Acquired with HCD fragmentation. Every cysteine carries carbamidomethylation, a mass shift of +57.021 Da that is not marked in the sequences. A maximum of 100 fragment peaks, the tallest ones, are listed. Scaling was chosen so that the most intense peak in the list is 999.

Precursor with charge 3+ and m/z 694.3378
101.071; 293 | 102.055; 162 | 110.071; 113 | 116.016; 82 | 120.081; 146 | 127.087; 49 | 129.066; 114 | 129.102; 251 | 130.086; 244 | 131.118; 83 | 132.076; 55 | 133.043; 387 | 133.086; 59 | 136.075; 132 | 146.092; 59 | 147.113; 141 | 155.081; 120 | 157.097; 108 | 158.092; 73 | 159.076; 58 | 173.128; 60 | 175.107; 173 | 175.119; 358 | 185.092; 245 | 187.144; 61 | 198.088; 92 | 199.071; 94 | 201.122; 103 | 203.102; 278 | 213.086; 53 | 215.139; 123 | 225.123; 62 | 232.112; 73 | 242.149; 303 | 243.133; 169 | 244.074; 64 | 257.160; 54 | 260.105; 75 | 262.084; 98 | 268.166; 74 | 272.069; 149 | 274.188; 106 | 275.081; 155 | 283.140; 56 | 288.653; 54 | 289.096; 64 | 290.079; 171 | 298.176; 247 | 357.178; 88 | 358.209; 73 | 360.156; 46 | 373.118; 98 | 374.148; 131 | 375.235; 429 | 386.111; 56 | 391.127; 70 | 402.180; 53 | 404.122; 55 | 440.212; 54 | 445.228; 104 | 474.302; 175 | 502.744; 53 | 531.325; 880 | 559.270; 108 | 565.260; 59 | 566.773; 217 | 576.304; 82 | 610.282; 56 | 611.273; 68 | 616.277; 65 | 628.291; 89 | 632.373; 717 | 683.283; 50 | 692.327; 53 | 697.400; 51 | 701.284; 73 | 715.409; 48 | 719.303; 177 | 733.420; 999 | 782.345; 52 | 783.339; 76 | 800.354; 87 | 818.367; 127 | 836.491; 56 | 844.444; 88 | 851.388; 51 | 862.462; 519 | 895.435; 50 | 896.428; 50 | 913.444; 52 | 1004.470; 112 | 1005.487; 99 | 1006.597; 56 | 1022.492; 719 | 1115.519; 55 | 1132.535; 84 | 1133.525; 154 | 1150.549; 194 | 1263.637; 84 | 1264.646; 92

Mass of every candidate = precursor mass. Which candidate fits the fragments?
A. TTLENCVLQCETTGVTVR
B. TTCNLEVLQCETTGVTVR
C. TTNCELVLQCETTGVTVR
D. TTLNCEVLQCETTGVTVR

Answer A: TTLENCVLQCETTGVTVR.

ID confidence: near certain, 99%
Fragment matches: 175.119 = y1 +R, 274.188 = y2 +V, 375.235 = y3 +T, 474.302 = y4 +V, 531.325 = y5 +G, 632.373 = y6 +T, 733.420 = y7 +T, 862.462 = y8 +E, 1022.492 = y9 +C, 1150.549 = y10 +Q, 1263.637 = y11 +L, 203.102 = b2 +TT, 445.228 = b4 +LE, 559.270 = b5 +N, 719.303 = b6 +C, 818.367 = b7 +V, 158.092 = y1-NH3, 257.160 = y2-NH3, 358.209 = y3-NH3, 715.409 = y7-H2O, 844.444 = y8-H2O, 502.744 = y9-H2O^2+, 1132.535 = y10-H2O, 1133.525 = y10-NH3, 566.773 = y10-H2O^2+, 185.092 = b2-H2O, 298.176 = b3-H2O, 800.354 = b7-H2O, 913.444 = b8-H2O, 175.107 = a2, 129.102 = int. GV-CO, 157.097 = int. GV, 159.076 = int. TG, 173.128 = int. VT-CO, 187.144 = int. TL-CO, 201.122 = int. VT, 215.139 = int. TL, 225.123 = int. LE-H2O, 232.112 = int. CV-CO, 242.149 = int. LQ, 243.133 = int. LE, 260.105 = int. CV, 262.084 = int. CE-CO, 272.069 = int. CE-H2O, 275.081 = int. NC, 289.096 = int. QC, 290.079 = int. CE, 357.178 = int. LEN, 373.118 = int. CET-H2O, 374.148 = int. NCV, 386.111 = int. ENC-H2O, 391.127 = int. CET, 402.180 = int. LQC, 404.122 = int. ENC, 101.071 = Imm-Q, 102.055 = Imm-E, 133.043 = Imm-C(cam), 1264.646 = y11 M+1